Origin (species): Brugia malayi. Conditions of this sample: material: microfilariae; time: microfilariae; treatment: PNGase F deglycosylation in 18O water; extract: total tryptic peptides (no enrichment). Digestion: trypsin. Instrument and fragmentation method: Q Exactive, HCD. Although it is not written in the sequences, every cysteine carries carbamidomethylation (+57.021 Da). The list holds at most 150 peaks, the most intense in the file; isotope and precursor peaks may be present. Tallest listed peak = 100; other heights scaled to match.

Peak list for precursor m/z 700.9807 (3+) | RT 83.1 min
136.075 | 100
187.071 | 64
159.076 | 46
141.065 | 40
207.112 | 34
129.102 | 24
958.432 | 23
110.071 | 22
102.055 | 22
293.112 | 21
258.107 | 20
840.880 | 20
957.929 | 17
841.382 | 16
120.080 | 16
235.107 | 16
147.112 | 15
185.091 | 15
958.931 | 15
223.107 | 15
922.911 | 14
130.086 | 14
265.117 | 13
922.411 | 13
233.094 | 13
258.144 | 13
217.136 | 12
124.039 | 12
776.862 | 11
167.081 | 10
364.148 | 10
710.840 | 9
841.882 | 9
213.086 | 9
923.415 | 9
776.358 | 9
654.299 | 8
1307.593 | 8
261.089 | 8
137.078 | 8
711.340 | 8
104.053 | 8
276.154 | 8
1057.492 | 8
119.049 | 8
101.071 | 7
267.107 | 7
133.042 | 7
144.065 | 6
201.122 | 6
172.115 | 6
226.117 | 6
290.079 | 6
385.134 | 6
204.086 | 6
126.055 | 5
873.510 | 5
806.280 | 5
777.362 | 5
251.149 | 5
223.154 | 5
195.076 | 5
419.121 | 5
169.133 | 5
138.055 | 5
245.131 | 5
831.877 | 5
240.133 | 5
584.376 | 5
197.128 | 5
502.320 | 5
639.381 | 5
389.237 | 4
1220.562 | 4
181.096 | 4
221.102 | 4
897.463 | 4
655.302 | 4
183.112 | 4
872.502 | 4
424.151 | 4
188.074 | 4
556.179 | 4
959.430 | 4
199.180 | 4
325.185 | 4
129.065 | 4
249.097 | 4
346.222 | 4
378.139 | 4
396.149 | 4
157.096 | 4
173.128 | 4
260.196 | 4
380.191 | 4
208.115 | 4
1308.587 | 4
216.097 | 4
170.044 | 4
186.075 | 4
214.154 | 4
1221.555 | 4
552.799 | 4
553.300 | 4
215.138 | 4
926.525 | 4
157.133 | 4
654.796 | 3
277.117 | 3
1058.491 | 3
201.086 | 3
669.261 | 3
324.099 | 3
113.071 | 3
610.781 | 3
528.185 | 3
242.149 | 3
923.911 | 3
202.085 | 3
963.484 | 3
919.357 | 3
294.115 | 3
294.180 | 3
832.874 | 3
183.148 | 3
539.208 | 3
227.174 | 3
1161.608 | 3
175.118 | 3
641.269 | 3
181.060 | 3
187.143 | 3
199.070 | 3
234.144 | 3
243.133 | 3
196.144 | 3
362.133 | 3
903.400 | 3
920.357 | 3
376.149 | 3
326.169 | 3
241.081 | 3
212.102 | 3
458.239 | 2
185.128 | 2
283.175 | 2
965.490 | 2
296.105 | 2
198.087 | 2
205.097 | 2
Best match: GEAYEMLSYCEEHLIEK
Confidence: 99%
Calculated monoisotopic mass: 2099.9180 Da
Mass error: +1.1 ppm
Backbone bonds with an ion: 14 of 16
Source protein: BMA-IMP-2 (bma-imp-2, A0A0H5SB48)
Location: 427-443
Taxon: Brugia malayi
Neutral mass: 2099.920 Da
Residues whose order the peaks leave open: G1-E2
Explained peaks:
102.055 immonium E
104.053 immonium M
110.071 immonium H
129.102 y1-H2O
130.086 y1-NH3
133.042 immonium C(cam)
136.075 immonium Y
137.078 immonium Y M+1
147.112 y1
159.076 a2
173.128 internal LS-CO
183.112 internal LS-H2O
187.071 b2
188.074 b2 M+1
199.180 internal LI-CO
201.086 internal EA
201.122 internal LS
207.112 internal AY-CO
208.115 internal AY-CO M+1
215.138 internal IE-CO
217.136 internal ML-CO
223.154 internal HL-CO
227.174 internal LI
233.094 internal EM-CO
235.107 internal AY
243.133 internal IE
245.131 internal ML
249.097 internal EH-H2O
251.149 internal HL
258.107 b3
258.144 y2-H2O
261.089 internal EM
265.117 internal YE-CO
267.107 internal EH
276.154 y2
290.079 internal CE
293.112 internal YE
294.115 internal YE M+1
296.105 internal YC-CO
324.099 internal YC
364.148 internal EAY
378.139 internal EEH-H2O
380.191 internal EHL
389.237 y3
396.149 internal EEH
419.121 internal CEE
424.151 internal YEM
502.320 y4
556.179 internal CEEH
610.781 y9(2+)
639.381 y5
654.299 y10(2+)
654.796 y10(2+) M+1
655.302 y10(2+) M+2
710.840 y11(2+)
711.340 y11(2+) M+1
776.358 y12(2+)
776.862 y12(2+) M+1
777.362 y12(2+) M+2
831.877 y13-H2O(2+)
840.880 y13(2+)
841.382 y13(2+) M+1
841.882 y13(2+) M+2
897.463 y7
922.411 y14(2+)
922.911 y14(2+) M+1
923.415 y14(2+) M+2
923.911 y14(2+) M+3
957.929 y15(2+)
958.432 y15(2+) M+1
958.931 y15(2+) M+2
959.430 y15(2+) M+3
1057.492 y8
1058.491 y8 M+1
1220.562 y9
1221.555 y9 M+1
1307.593 y10
1308.587 y10 M+1